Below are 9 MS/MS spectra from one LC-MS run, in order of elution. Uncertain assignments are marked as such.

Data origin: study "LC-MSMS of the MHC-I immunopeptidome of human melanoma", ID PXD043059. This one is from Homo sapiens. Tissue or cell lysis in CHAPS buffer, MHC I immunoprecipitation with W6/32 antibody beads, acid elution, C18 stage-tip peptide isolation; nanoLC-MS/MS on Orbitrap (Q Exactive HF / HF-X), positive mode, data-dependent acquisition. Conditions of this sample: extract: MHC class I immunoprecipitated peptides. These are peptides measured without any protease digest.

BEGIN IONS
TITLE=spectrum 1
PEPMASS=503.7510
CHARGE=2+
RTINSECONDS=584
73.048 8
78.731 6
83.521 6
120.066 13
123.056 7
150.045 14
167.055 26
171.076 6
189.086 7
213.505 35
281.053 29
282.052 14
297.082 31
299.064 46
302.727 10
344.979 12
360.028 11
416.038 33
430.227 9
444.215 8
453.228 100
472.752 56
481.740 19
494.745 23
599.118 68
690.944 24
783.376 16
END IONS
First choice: unidentified
Measured neutral mass: 1005.487 Da

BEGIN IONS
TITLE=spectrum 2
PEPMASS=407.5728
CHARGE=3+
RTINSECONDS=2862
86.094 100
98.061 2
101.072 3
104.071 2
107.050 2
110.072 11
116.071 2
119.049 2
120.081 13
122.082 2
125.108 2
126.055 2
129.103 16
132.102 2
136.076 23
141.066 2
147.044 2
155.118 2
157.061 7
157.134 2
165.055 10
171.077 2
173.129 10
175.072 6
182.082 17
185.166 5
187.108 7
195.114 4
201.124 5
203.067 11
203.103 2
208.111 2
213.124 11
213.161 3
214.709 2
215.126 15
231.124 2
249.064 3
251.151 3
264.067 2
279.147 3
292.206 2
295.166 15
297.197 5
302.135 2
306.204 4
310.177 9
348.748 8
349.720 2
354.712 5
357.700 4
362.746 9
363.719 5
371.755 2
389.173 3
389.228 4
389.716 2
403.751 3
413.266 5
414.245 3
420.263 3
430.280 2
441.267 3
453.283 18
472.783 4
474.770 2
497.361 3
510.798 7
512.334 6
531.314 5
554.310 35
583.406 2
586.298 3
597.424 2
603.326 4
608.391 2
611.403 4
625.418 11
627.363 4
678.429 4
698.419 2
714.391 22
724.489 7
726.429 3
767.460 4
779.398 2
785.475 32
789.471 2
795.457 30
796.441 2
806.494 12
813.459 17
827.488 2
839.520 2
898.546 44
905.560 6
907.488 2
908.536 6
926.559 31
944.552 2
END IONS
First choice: LSDVQRKVLY 0.98
Error: +3.4 ppm | Backbone bonds with an ion: 8 of 9 | Measured neutral mass: 1219.697 Da | Order not fixed by the main ion series: R6-K7
Peaks accounted for:
86.094,immonium L/I
898.546,a8
554.310,y9++
926.559,b8
136.076,immonium Y
453.283,y7++
182.082,y1
295.166,y2
806.494,y6
173.129,a2
510.798,y8++
512.334,int VQRK
908.536,b8-H2O
905.560,y7
413.266,int QRK
201.124,b2
678.429,y5
414.245,b7++
101.072,immonium Q
497.361,int RKVL
403.751,y6++
302.135,int SDV
789.471,y6-NH3
827.488,b7

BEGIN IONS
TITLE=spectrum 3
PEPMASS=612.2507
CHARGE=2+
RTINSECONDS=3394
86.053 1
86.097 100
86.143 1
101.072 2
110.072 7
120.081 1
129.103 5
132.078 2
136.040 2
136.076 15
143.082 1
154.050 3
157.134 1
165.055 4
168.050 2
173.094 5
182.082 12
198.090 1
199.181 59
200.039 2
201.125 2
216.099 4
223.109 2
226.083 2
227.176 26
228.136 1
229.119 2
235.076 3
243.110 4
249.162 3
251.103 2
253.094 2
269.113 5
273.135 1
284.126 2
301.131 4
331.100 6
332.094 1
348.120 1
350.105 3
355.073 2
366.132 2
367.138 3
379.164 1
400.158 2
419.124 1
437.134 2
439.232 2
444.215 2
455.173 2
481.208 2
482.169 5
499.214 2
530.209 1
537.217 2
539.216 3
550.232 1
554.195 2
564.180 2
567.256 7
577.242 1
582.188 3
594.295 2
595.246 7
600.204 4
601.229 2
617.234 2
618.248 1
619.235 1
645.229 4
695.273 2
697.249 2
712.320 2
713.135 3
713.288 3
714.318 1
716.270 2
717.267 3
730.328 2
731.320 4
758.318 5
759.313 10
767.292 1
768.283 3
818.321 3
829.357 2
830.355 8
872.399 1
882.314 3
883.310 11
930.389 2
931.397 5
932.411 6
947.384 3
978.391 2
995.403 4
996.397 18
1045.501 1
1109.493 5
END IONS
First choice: SM[Oxidation]DSYLNQSY 0.98
Error: +4.6 ppm | Backbone bonds with an ion: 7 of 9 | Measured neutral mass: 1222.487 Da | Order not fixed by the main ion series: S1-M2, N7-Q8
Peaks accounted for:
86.097,immonium L/I
136.076,immonium Y
182.082,y1
269.113,y2
600.204,b5
582.188,b5-H2O
350.105,b3
235.076,b2
713.288,b6
695.273,b6-H2O
437.134,b4
101.072,immonium Q
366.132,int DSY
251.103,y2-H2O
419.124,b4-H2O
332.094,b3-H2O
379.164,y3-H2O
348.120,int DSY-H2O

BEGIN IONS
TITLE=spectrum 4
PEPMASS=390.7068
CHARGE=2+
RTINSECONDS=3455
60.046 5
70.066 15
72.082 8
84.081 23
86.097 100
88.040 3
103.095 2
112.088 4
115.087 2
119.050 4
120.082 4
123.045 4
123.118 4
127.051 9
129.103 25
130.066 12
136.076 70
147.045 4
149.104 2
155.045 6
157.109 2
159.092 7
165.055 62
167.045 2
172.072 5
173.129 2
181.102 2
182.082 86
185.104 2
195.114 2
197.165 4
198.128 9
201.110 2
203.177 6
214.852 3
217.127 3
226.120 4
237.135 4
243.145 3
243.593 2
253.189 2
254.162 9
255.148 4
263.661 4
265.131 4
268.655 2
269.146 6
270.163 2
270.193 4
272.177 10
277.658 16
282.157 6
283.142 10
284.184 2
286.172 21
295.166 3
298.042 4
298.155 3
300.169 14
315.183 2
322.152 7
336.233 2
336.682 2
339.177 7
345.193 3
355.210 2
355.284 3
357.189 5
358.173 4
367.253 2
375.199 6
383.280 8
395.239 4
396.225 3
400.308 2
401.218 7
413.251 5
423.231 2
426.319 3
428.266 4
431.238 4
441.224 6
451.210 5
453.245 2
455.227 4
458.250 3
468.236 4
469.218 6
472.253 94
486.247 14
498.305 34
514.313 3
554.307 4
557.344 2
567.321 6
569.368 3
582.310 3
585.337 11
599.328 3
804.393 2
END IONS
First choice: no peptide assigned
Measured neutral mass: 779.399 Da

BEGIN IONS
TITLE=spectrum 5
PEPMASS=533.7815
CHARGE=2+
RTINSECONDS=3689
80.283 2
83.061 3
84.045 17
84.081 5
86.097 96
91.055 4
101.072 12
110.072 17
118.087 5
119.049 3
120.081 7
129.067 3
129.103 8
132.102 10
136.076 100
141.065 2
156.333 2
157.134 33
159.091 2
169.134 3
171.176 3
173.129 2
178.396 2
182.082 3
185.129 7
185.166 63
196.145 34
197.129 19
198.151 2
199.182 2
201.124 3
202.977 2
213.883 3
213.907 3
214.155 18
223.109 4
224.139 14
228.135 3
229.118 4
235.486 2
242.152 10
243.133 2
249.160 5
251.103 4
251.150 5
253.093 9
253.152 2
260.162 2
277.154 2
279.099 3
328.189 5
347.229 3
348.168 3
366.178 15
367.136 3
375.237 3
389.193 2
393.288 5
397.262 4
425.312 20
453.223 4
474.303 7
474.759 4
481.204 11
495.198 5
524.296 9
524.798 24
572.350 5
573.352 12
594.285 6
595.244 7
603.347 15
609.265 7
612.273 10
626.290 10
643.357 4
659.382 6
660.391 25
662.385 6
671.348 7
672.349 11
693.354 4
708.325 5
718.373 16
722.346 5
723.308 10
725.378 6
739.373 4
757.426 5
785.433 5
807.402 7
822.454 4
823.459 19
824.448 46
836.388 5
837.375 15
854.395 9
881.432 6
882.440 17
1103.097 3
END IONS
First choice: VLDIHDNQL 0.45 / VLDLHDNQL 0.45
The sequence fits with Ile and with Leu.
Measured neutral mass: 1065.548 Da
Peaks accounted for for the first candidate:
86.097,immonium L/I
185.166,a2
84.045,immonium Q-NH3
110.072,immonium H
366.178,int DIH
837.375,y7-NH3
101.072,immonium Q
481.204,int DIHD
132.102,y1
242.152,y2-H2O
626.290,y5
854.395,y7
609.265,y5-NH3
807.402,b7
495.198,int HDNQ
328.189,b3
722.346,y6-NH3
836.388,y7-H2O
739.373,y6
693.354,b6
367.136,int HDN
243.133,y2-NH3
260.162,y2

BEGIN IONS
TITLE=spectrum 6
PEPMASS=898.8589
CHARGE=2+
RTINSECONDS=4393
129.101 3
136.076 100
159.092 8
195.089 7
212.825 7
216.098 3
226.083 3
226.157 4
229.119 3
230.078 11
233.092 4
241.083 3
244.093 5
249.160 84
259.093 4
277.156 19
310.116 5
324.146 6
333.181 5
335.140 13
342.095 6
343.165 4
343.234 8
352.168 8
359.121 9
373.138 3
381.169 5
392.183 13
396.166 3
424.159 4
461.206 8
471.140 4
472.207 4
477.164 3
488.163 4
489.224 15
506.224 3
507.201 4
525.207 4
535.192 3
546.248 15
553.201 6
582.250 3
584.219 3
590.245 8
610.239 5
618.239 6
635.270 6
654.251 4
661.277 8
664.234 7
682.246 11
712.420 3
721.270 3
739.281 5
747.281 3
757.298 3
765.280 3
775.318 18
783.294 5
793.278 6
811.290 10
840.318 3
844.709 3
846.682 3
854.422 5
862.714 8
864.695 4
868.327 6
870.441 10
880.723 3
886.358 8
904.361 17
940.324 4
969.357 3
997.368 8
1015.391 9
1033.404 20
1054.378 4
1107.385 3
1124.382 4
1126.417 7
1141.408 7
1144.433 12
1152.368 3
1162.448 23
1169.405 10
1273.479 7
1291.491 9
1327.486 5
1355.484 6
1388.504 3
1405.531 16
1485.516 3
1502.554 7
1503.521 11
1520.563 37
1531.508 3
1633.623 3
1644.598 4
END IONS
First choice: YLDNEEEENDGHWF 0.99
Error: +3.9 ppm | Backbone bonds with an ion: 11 of 13 | Measured neutral mass: 1795.703 Da | Order not fixed by the main ion series: Y1-L2, W13-F14
Peaks accounted for:
136.076,immonium Y
249.160,a2
1520.563,y12
1162.448,y9
1033.404,y8
277.156,b2
775.318,y6
904.361,y7
1405.531,y11
546.248,y4
489.224,y3
392.183,b3
1144.433,y9-H2O
1503.521,y12-NH3
230.078,int DN
359.121,int DNE
1291.491,y10
1015.391,y8-H2O
159.092,immonium W
661.277,y5
352.168,y2
886.358,y7-H2O
1273.479,y10-H2O
1502.554,y12-H2O
195.089,int GH
635.270,b5
618.239,b5-NH3
324.146,int HW
244.093,int NE
381.169,int GHW
310.116,int DGH
424.159,int NDGH
488.163,int DNEE
259.093,int EE
472.207,int LDNE
343.165,int LDN
1388.504,y11-NH3
229.119,int LD
506.224,b4
747.281,b6-NH3
241.083,int EE-H2O
226.083,int NE-H2O
373.138,int NEE
216.098,int NE-CO

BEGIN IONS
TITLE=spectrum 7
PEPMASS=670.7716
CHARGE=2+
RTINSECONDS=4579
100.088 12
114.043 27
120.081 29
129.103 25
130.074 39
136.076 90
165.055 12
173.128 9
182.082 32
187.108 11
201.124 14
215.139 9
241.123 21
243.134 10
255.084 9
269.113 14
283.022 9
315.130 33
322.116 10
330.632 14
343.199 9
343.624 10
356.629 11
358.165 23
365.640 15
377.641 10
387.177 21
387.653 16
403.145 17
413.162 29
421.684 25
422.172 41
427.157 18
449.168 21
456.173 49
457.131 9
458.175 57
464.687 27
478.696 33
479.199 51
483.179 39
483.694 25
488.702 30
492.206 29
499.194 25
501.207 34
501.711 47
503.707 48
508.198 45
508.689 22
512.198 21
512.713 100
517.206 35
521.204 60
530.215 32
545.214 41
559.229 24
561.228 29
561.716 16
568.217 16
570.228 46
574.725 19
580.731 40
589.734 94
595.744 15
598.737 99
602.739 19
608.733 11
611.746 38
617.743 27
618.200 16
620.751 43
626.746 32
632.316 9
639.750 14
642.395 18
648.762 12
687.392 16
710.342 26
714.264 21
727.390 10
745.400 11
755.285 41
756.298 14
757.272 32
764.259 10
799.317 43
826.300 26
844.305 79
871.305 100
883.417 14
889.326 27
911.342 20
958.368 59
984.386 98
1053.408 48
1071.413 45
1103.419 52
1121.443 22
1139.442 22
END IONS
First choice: no reliable match
Measured neutral mass: 1339.529 Da

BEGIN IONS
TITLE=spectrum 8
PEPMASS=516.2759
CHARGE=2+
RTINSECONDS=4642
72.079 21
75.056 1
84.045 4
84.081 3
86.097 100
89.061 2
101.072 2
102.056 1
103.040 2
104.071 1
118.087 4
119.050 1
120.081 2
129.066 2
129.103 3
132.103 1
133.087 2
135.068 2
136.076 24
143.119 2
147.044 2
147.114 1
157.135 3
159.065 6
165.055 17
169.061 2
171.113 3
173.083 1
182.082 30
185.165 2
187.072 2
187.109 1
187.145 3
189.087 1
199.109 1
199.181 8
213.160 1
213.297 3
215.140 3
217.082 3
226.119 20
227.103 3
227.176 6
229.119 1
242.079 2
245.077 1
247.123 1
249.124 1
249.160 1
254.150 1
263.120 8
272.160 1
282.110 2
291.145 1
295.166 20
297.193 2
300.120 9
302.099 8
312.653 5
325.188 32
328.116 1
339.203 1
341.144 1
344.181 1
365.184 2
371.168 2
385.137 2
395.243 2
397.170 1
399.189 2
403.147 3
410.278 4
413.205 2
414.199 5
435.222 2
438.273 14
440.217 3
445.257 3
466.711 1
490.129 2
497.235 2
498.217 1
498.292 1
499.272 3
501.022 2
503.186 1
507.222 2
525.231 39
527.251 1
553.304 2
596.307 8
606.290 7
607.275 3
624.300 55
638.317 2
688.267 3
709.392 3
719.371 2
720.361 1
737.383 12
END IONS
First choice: PSDPQVILY 0.95
Error: +3.6 ppm | Backbone bonds with an ion: 6 of 8 | Measured neutral mass: 1030.537 Da | Order not fixed by the main ion series: P1-D3
Peaks accounted for:
86.097,immonium L/I
624.300,b6
525.231,b5
325.188,int PQV
182.082,y1
136.076,immonium Y
72.079,immonium V
226.119,int PQ
295.166,y2
438.273,int PQVI
737.383,b7
300.120,b3
199.181,int IL-CO
596.307,a6
606.290,b6-H2O
227.176,int IL
84.045,immonium Q-NH3
440.217,int DPQV
709.392,a7
607.275,b6-NH3
101.072,immonium Q
507.222,b5-H2O
497.235,a5
282.110,b3-H2O
719.371,b7-H2O
185.165,int VI-CO
341.144,int DPQ
720.361,b7-NH3
397.170,b4
213.160,int VI

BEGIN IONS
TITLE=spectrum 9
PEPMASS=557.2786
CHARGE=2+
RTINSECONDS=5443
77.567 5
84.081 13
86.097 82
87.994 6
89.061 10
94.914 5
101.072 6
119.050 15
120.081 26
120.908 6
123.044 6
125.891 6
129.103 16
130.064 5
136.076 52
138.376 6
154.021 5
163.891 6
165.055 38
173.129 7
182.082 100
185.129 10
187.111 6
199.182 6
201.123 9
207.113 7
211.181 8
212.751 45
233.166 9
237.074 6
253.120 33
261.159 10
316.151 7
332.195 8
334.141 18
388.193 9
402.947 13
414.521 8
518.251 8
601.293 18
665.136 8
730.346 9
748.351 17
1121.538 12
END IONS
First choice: LSDVDAFIAY 0.95
Error: +3.3 ppm | Backbone bonds with an ion: 6 of 9 | Measured neutral mass: 1112.543 Da | Order not fixed by the main ion series: L1-S2, V4-A6
Peaks accounted for:
182.082,y1
86.097,immonium L/I
136.076,immonium Y
253.120,y2
120.081,immonium F
601.293,b6
334.141,int DAF
748.351,b7
261.159,int FI
185.129,int IA
201.123,b2
233.166,int FI-CO
730.346,b7-H2O
316.151,b3
173.129,a2